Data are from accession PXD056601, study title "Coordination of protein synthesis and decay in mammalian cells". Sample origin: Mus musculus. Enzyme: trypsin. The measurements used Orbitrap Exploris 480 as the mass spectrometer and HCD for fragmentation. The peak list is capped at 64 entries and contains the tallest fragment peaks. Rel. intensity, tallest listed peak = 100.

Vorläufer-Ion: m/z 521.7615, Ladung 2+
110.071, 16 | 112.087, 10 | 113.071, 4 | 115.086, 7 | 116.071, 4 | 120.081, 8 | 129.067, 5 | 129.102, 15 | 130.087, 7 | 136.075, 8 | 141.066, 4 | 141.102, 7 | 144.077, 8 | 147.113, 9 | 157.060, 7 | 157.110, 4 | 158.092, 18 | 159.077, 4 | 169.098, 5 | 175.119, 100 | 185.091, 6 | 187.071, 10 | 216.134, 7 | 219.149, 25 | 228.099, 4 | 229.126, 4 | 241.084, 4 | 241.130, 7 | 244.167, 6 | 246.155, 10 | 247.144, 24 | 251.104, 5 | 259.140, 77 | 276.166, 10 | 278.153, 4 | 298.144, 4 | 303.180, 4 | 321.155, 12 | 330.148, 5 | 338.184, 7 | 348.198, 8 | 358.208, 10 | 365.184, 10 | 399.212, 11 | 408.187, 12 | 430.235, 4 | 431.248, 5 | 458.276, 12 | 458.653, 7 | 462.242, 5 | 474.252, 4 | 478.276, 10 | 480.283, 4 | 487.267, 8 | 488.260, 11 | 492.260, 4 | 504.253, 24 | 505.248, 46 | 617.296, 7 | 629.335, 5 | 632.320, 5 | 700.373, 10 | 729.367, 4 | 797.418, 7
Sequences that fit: {"SSAPAEAANPK": 0.90}
Error: -0.6 ppm
Explained intensity: 13%
Cleavages seen: 6 of 10
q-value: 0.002
Measured neutral mass: 1041.508 Da
Labelled peaks:
129.102  y(1)-H2O
130.087  y(1)-NH3
147.113  y(1)
157.060  b(2)-H2O
228.099  b(3)-H2O
244.167  y(2)
358.208  y(3)
399.212  y(8)++
629.335  y(6)
700.373  y(7)
797.418  y(8)